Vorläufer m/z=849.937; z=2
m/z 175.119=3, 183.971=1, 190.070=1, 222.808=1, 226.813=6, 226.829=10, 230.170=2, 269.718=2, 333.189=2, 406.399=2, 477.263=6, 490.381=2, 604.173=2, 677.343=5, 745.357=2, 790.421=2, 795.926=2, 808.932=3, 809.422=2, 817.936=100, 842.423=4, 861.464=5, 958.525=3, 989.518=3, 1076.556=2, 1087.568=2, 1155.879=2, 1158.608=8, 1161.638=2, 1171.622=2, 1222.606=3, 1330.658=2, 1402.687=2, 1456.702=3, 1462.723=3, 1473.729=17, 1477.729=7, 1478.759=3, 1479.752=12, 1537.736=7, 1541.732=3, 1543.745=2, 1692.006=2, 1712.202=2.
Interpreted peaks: y1 (175.119) | b2 (477.263) | b4 (677.343) | b5 (790.421) | prec-CH4SO 2+ (817.936) | b6 (861.464) | y9-CH4SO (958.525) | b7 (989.518) | b8 (1076.556) | y10-CH4SO (1087.568) | y11-CH4SO (1158.608) | b9-H2O (1171.622) | y11 (1222.606)
Shortlist:
#1 [+304.2071]-GDAELAQSISM[+15.9949]TR [90%]
PTMs: a TMTpro tag on the N-terminus and oxidation on M11 | Molecular formula: C63[13C]7H120N18[15N]2O26S | Share of listed intensity explained: 56% | Bond coverage: 7 of 12

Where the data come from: The enzyme used for digestion was trypsin. Instrument used: Orbitrap Fusion Lumos.